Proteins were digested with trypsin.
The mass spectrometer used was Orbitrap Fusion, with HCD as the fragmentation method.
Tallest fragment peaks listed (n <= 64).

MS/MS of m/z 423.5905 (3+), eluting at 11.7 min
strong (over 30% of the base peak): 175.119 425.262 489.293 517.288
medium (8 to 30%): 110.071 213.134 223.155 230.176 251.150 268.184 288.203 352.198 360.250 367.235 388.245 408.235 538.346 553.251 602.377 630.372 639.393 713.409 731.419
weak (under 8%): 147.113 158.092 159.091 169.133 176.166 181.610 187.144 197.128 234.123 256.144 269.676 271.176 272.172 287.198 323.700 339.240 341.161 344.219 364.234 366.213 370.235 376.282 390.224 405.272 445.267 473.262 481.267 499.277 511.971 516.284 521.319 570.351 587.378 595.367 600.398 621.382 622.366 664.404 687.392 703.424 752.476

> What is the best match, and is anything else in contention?
[TMT6plex]-GTEITLHLR
Conf.: 99%
Other candidates: none close

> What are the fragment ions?
425.262 y3, 175.119 y1, 639.393 y5, 538.346 y4, 251.150 LH internal, 630.372 b4, 213.134 y3^2+, 288.203 y2, 110.071 immonium H, 408.235 y3-17, 223.155 LH-28 internal, 352.198 TLH internal, 731.419 b5, 713.409 b5-18, 271.176 y2-17, 158.092 y1-17, 269.676 y4^2+, 752.476 y6, 364.234 LHL internal, 621.382 y5-18, 521.319 y4-17, 622.366 y5-17

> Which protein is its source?
Chaperone protein HtpG (htpG, P0A6Z5), residues 173 to 181.

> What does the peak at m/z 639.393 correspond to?
The ion y5 accounts for m/z 639.393: the last 5 residues (TLHLR), charge 1+.